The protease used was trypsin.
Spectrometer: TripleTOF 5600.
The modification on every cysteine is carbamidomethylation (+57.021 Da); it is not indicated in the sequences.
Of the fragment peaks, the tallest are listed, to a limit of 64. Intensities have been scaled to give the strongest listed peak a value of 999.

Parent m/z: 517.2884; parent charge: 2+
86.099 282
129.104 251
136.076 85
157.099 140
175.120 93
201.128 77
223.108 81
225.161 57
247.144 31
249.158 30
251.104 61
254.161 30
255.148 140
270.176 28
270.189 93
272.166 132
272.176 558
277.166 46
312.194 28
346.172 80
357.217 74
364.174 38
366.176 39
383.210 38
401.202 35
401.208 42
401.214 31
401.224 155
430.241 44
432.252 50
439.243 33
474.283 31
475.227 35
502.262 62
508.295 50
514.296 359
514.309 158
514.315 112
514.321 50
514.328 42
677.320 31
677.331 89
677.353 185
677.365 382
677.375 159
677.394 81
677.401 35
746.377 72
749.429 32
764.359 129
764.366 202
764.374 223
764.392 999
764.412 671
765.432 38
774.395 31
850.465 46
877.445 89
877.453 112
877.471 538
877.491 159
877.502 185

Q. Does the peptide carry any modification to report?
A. No modification to report.

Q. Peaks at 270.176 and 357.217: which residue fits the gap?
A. With a residue mass of 87.032, serine (S) matches the gap of 87.041.

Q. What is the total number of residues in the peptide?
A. 9 amino acid residues.

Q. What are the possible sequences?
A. GVLSYLEPR
Confidence in the match: 99%

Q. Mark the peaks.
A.
86.10,imm(L/I)
129.10,a2
136.08,imm(Y)
157.10,b2
175.12,y1
223.11,int SY-CO
251.10,int SY
254.16,y2-H2O
255.15,y2-NH3
270.18,b3
272.18,y2
357.22,b4
383.21,y3-H2O
401.21,y3
430.24,y7-H2O(2+)
439.24,y7(2+)
502.26,b5-H2O
514.30,y4
677.37,y5
746.38,y6-H2O
764.39,y6
877.47,y7